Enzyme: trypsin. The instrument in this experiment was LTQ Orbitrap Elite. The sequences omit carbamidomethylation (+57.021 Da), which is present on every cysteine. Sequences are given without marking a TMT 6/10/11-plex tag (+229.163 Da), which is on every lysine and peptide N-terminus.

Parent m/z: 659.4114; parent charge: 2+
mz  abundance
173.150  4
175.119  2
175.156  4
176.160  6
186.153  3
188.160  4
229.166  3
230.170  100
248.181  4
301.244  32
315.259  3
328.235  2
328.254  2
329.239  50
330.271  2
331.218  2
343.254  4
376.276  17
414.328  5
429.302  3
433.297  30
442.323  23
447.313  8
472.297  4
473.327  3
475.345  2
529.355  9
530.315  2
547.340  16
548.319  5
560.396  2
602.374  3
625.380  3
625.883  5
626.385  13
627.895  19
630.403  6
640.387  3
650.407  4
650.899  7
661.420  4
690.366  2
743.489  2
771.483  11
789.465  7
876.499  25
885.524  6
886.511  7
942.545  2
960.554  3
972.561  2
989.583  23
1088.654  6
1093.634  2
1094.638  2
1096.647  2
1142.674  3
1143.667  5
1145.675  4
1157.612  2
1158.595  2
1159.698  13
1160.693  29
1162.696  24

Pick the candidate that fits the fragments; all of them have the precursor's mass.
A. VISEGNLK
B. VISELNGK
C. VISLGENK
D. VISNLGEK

Best fit: B

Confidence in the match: 0.99
Matched peaks:
tag ion 230.17
a1 301.24
b1 329.24
y1 376.28
a2 414.33
y2 433.30
b2 442.32
b3 529.36
y3-NH3 530.32
y3 547.34
b4-H2O 640.39
p-H2O++ 650.41
p-NH3++ 650.90
a5 743.49
b5 771.48
y5 789.47
y6 876.50
b6 885.52
b7 942.55
y7-NH3 972.56
y7 989.58